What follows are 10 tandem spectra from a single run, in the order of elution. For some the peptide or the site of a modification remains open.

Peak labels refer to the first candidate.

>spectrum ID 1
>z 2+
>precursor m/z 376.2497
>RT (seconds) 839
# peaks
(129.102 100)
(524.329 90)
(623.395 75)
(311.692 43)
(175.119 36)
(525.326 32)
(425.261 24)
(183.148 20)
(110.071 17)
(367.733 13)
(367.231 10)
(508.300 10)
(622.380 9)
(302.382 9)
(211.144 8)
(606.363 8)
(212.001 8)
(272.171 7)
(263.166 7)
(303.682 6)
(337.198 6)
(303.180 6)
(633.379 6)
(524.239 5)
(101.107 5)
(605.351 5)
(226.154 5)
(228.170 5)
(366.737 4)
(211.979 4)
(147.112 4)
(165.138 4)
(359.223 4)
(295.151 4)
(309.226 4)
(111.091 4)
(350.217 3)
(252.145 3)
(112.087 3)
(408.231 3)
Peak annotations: none made
Likeliest peptide: not identified
Measured neutral mass: 750.485 Da

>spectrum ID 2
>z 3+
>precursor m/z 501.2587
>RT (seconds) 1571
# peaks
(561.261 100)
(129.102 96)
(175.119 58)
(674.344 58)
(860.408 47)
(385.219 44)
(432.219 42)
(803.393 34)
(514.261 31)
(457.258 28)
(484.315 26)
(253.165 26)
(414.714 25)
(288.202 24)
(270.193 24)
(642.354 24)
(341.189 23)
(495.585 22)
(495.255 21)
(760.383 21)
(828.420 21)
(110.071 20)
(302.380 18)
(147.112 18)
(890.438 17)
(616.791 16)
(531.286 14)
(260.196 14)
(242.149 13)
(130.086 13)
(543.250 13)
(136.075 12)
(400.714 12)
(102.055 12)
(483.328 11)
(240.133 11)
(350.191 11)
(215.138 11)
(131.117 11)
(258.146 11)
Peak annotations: 147.112 y1; 129.102 y1-H2O; 130.086 y1-NH3; 102.055 a1; 495.255 prec-H2O+++; 495.585 prec-NH3+++
Likeliest peptide: EQKEKPSADGERK - 60% or something unlisted - 40%
Measured neutral mass: 1500.754 Da

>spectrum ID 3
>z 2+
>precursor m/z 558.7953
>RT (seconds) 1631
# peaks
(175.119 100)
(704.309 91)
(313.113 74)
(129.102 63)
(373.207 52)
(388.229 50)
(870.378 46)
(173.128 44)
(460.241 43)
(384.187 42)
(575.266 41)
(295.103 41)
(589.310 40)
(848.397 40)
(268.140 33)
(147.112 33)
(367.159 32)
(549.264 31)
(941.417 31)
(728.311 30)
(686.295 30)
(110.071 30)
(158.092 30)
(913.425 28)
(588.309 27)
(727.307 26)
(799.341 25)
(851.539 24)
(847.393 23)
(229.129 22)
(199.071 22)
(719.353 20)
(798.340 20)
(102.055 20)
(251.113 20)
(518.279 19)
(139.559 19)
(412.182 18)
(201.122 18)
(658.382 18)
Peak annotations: 175.119 y1; 158.092 y1-NH3; 373.207 y3-NH3
Likeliest peptide: (ac)-M(ox)AGAPLAGKSR - 50% or KERAEEQAR - 15% or something unlisted - 35%
More than one peptide fits the precursor and some of the fragments.
Measured neutral mass: 1115.576 Da

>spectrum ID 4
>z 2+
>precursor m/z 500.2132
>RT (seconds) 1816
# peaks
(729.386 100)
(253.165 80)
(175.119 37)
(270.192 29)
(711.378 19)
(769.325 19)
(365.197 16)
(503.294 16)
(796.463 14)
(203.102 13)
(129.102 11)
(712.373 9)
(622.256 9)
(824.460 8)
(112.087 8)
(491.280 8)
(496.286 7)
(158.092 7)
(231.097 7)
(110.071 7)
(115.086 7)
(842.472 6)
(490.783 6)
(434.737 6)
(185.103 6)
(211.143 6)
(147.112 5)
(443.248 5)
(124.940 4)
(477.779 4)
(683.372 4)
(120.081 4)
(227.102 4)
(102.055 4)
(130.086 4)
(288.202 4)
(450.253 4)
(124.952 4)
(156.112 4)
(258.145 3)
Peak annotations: none made
Likeliest peptide: not identified
Measured neutral mass: 998.412 Da

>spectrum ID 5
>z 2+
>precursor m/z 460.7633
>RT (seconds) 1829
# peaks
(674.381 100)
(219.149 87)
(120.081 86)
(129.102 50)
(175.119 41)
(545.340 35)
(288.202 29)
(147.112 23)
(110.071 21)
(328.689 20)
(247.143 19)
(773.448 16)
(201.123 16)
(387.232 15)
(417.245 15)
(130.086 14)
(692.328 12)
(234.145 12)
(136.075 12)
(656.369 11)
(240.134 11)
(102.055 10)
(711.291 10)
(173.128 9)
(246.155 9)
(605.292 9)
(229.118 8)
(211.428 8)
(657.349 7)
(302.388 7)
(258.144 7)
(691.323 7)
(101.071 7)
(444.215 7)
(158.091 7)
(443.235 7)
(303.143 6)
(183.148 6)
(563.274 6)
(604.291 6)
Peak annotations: 175.119 y1; 288.202 y2; 417.245 y3; 545.340 y4; 674.381 y5; 773.448 y6; 387.232 y6++; 247.143 b2; 158.091 y1-NH3; 656.369 y5-H2O; 657.349 y5-NH3; 328.689 y5-H2O++; 219.149 a2; 201.123 int. VE-CO; 229.118 int. VE; 240.134 int. EK-H2O; 258.144 int. EK; 102.055 Imm-E; 120.081 Imm-F
Likeliest peptide: FVEKEIR - 98%
Elemental formula: C42H69N11O12; Measured neutral mass: 919.512 Da

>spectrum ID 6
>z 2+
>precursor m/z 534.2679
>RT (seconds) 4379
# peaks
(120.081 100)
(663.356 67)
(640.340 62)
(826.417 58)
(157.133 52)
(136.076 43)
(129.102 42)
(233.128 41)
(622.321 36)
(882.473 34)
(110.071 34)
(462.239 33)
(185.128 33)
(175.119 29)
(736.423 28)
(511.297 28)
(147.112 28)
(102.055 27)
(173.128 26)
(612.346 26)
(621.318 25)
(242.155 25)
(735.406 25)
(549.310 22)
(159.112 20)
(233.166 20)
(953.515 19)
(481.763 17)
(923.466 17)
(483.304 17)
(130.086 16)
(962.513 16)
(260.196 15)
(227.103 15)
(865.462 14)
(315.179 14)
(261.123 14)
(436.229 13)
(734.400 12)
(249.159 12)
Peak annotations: 175.119 y1; 436.229 y3; 549.310 y4; 663.356 y5; 826.417 y6; 923.466 y7; 462.239 y7++; 120.081 Imm-F; 136.076 Imm-Y
Likeliest peptide: GSPYNLNFR - 95%
Elemental formula: C48H70N14O14; Measured neutral mass: 1066.521 Da

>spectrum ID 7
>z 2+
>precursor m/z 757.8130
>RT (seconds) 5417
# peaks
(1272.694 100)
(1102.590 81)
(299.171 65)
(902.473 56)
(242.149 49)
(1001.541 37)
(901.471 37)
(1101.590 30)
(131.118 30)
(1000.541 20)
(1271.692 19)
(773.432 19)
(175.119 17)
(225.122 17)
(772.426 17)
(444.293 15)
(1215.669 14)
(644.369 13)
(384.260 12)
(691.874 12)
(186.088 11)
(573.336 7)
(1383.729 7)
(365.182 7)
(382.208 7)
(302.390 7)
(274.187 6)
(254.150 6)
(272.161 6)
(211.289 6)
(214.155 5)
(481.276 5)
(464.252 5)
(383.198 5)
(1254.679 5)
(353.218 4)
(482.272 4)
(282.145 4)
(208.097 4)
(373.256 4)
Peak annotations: none made
Likeliest peptide: no reliable match
Measured neutral mass: 1513.611 Da
Some peaks fit a peptide that may have been co-isolated: IQGLTVEQAEAVVR (2+), giving 175.119 y1; 242.149 b2; 274.187 y2; 299.171 b3; 373.256 y3; 444.293 y4; 573.336 y5; 644.369 y6; 772.426 y7; 901.471 y8; 1000.541 y9; 1101.590 y10; 1271.692 y12

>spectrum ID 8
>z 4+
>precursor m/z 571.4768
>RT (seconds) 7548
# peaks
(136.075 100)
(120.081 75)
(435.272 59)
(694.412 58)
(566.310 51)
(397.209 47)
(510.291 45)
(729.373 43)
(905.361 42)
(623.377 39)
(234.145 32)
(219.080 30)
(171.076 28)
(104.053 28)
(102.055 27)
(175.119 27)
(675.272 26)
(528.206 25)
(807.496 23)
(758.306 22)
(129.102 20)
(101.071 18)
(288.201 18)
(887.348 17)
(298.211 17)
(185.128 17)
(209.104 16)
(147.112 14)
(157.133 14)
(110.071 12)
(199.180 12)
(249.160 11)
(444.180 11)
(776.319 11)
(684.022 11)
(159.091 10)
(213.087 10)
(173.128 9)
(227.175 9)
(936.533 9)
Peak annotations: 175.119 y1; 288.201 y2; 675.272 y11++; 101.071 a2; 102.055 Imm-E; 110.071 Imm-H; 120.081 Imm-F
Likeliest peptide: AGC(cam)EC(cam)LNESDEHGFDNC(cam)LR - 60% or something unlisted - 40%
Measured neutral mass: 2281.878 Da

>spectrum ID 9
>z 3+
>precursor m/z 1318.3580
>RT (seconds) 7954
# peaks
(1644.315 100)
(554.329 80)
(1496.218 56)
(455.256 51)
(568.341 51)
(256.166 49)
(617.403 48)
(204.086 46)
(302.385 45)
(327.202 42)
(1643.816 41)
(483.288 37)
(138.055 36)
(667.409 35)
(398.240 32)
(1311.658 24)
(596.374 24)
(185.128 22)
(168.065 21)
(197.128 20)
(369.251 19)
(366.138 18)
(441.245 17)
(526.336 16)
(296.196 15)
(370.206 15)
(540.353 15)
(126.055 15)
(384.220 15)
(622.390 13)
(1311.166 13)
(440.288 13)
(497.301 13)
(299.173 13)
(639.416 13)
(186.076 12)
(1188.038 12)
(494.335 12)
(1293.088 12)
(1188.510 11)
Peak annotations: 617.403 y5; 1311.166 y23++; 1496.218 y27++; 1643.816 y30++; 185.128 b2; 256.166 b3; 369.251 b4; 440.288 b5; 568.341 b7; 667.409 b8; 540.353 a7; 639.416 a8; 296.196 int. VPV; 299.173 int. AAGV; 327.202 int. AIAA; 1311.658 y23++ isotope; 1644.315 y30++ isotope
Likeliest peptide: AIAIAAGVPVVPGTDSPISSLHEAHEFSNTYGFPIIFK - 60% or something unlisted - 40%
Measured neutral mass: 3952.052 Da

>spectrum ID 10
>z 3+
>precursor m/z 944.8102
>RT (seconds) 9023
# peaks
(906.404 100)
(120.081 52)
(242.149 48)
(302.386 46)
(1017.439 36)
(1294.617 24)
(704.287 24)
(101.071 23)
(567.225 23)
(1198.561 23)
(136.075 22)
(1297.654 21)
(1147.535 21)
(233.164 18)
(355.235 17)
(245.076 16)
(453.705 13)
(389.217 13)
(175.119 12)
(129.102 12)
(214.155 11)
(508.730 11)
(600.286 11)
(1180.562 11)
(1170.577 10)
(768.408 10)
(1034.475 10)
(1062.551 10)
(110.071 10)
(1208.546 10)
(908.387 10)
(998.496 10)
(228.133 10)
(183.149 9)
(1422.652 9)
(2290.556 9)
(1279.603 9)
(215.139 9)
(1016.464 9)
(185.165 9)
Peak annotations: 567.225 y4; 906.404 y7; 453.705 y7++; 1034.475 y8; 1147.535 y9; 1294.617 y10; 1422.652 y11; 242.149 b2; 355.235 b3; 768.408 b7; 1198.561 b10; 1297.654 b11; 129.102 y1-H2O; 1016.464 y8-H2O; 1017.439 y8-NH3; 508.730 y8-H2O++; 1180.562 b10-H2O; 1279.603 b11-H2O; 101.071 a1; 214.155 a2; 1170.577 a10; 245.076 int. DE; 389.217 int. LQF; 120.081 Imm-F
Likeliest peptide: QLILDGQWDEVLQFIQPLEC(cam)MEK - 90%
Elemental formula: C127H198N30O39S2; Measured neutral mass: 2831.409 Da

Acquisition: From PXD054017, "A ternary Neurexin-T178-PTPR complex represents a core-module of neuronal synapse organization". Organisms in this study: Mus musculus and Rattus norvegicus. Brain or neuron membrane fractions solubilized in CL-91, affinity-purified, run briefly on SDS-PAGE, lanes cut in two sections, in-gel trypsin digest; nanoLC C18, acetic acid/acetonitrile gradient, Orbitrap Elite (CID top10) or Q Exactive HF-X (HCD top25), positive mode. Sample details: material: brain membrane fraction; treatment: none (input membranes); method: Q Exactive HF-X, HCD top25. Protease for the digest: trypsin. MS/MS fragmentation: HCD.